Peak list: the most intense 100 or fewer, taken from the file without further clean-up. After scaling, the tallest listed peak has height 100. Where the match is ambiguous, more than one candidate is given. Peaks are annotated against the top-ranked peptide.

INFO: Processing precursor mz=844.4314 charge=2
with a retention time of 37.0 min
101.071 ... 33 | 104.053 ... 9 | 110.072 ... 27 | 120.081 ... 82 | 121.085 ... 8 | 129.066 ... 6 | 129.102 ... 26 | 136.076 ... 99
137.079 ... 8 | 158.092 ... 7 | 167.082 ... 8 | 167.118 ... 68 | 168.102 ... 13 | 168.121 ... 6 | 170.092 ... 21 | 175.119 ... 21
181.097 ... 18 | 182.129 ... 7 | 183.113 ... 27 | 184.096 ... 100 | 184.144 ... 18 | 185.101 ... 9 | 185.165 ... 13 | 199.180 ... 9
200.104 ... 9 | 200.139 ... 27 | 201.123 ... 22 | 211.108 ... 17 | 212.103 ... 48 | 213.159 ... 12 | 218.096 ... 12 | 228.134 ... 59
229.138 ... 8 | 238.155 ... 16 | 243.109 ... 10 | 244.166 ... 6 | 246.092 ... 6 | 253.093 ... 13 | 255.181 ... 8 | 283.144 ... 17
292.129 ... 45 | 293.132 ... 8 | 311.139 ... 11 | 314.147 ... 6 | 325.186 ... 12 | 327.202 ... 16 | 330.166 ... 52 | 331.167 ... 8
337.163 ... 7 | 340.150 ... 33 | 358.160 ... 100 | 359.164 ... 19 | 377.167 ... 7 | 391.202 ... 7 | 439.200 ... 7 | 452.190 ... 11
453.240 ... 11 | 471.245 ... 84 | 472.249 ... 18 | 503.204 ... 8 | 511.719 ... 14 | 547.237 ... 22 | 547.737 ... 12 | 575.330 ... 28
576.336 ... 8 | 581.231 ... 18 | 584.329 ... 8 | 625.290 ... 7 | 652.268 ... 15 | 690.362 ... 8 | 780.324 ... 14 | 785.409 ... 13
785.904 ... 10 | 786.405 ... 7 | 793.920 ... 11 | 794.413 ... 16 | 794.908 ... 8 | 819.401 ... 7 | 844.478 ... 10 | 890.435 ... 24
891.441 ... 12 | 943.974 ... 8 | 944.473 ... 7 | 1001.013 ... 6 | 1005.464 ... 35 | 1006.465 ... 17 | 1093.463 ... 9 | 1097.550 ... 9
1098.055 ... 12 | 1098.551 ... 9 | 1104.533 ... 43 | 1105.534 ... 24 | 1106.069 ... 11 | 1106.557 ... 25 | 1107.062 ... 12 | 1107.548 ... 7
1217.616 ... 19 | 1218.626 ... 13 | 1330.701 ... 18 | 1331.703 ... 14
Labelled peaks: y1+ +R at 175.119, y4+ +TWI at 575.330, y5+ +D at 690.362, y6+ +E at 819.401, y7+ +A at 890.435, y8+ +D at 1005.464, y9+ +V at 1104.533, y10+ +I at 1217.616, y11+ +L at 1330.701, b2+ +K[+100.0160]E at 358.160, b3+ +L at 471.245, b4+ +I at 584.329, y1-NH3+ at 158.092, b2-H2O+ at 340.150, b6-NH3++ at 391.202, a1+ at 201.123, a2+ at 330.166, a2+ isotope at 331.167, b2+ isotope at 359.164, b3+ isotope at 472.249, y4+ isotope at 576.336, y7+ isotope at 891.441, y8+ isotope at 1006.465, y9+ isotope at 1105.534, y10+ isotope at 1218.626, y11+ isotope at 1331.703
Sequences that fit:
  K[+100.0160]ELIVDAEDTWIR, high, 99%
PTMs: succinylation on K1
Elemental formula: C75H118N18O26
Precursor error: +1.1 ppm
Share of listed intensity explained: 33%
Bond coverage: 9 of 12
Taxon: Mus musculus
Precursor neutral mass: 1686.848 Da
Order not fixed by the main ion series: K1-E2, T10-I12

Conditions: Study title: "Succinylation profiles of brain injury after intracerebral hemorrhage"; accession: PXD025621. Sample species: Mus musculus. Conditions of this sample: strain: C57BL/6; material: brain tissue; treatment: sham (saline injection); time: 3 days after surgery; extract: succinyllysine-enriched peptides. The protease used was trypsin. Instrument used: Q Exactive HF. Fragmentation used: HCD.